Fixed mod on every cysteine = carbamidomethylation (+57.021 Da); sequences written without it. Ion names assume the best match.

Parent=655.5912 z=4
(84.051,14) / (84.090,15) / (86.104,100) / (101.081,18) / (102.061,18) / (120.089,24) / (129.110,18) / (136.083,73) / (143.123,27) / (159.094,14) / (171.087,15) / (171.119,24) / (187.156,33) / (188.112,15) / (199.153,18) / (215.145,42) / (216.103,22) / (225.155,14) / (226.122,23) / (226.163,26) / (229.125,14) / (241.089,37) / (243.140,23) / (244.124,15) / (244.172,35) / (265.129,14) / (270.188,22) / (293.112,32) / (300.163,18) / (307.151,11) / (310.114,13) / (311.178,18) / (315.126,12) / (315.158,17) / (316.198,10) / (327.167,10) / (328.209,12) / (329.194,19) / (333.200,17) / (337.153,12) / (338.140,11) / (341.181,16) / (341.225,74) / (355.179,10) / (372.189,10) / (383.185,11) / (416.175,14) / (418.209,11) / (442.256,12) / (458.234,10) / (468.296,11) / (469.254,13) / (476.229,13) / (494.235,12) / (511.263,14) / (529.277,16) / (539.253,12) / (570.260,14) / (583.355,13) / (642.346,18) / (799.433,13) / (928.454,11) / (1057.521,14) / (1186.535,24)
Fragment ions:
m/z 244.172: y2 +PK
m/z 341.225: y3 +P
m/z 171.119: y3++
m/z 583.355: y5 +NK
m/z 799.433: y7 +SE
m/z 928.454: y8 +E
m/z 1057.521: y9 +E
m/z 529.277: y9++
m/z 1186.535: y10 +E
m/z 215.145: b2 +TL
m/z 316.198: b3 +T
m/z 226.163: y2-H2O
m/z 642.346: b7-H2O
m/z 270.188: internal VVA
m/z 300.163: internal AVE
m/z 372.189: internal ENK
m/z 469.254: internal ENKP
Shortlist:
  TLTSSGLYEIVVAVEEESENKPPK | 0.90
Modifications: none
Theoretical neutral mass: 2618.3327 Da
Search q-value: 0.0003
Neutral mass: 2618.336 Da
Order not fixed by the main ion series: T1-L2, S4-V14, S18-E19, N20-K21, P23-K24

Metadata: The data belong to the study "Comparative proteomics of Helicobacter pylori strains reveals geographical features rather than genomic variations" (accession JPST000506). Conditions of this sample: organism: Helicobacter pylori. Digest: trypsin.